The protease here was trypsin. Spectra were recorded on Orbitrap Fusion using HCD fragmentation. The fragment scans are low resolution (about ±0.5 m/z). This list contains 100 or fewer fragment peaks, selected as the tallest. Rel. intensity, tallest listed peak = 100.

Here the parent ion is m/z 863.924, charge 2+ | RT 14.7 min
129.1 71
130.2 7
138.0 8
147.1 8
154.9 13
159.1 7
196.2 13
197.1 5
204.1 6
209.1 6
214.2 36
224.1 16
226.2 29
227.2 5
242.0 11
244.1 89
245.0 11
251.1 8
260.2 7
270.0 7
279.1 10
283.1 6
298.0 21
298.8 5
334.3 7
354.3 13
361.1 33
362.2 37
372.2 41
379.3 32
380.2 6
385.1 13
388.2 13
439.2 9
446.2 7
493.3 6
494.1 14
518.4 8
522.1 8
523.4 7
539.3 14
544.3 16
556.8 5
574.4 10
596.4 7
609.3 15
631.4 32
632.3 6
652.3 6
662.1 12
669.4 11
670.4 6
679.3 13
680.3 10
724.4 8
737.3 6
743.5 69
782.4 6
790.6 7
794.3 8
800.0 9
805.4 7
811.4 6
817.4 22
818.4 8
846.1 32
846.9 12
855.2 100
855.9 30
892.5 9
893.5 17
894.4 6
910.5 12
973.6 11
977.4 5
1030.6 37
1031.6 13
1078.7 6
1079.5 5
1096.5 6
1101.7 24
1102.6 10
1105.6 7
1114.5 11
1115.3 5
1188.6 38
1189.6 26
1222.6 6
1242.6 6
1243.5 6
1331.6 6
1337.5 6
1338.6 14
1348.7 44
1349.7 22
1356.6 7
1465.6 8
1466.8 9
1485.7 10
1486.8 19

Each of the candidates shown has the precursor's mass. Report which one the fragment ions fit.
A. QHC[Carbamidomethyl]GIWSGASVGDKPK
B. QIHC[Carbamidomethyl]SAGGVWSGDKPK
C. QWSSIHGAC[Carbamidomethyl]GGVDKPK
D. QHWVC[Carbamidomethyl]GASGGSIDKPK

QIHC[Carbamidomethyl]SAGGVWSGDKPK, listed as B. A count of matched b and y ions gives 8 for A, 21 for B, 5 for C and 5 for D.

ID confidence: firm
Annotation: {"y1-H2O": 129.1, "y1": 147.1, "Imm-W": 159.1, "a2": 214.2, "b2-H2O": 224.1, "y2-H2O": 226.2, "b2": 242.0, "y2": 244.1, "y3-H2O": 354.3, "b3-H2O": 361.1, "b3-NH3": 362.2, "y3": 372.2, "b3": 379.3, "b3+i": 380.2, "b4-NH3": 522.1, "b4": 539.3, "y5": 544.3, "b5-NH3": 609.3, "y6": 631.4, "y6+i": 632.3, "b6-H2O": 679.3, "b7-NH3": 737.3, "y14^2": 743.5, "b8-NH3": 794.3, "y15^2": 800.0, "b8": 811.4, "y7": 817.4, "y7+i": 818.4, "precursor-H2O^2": 855.2, "b9": 910.5, "y9": 973.6, "y10": 1030.6, "y10+i": 1031.6, "b10": 1096.5, "y11": 1101.7, "y11+i": 1102.6, "y12": 1188.6, "y12+i": 1189.6, "b12-H2O": 1222.6, "y13-NH3": 1331.6, "b13-NH3": 1338.6, "y13": 1348.7, "y13+i": 1349.7, "b14-H2O": 1465.6, "y14": 1485.7}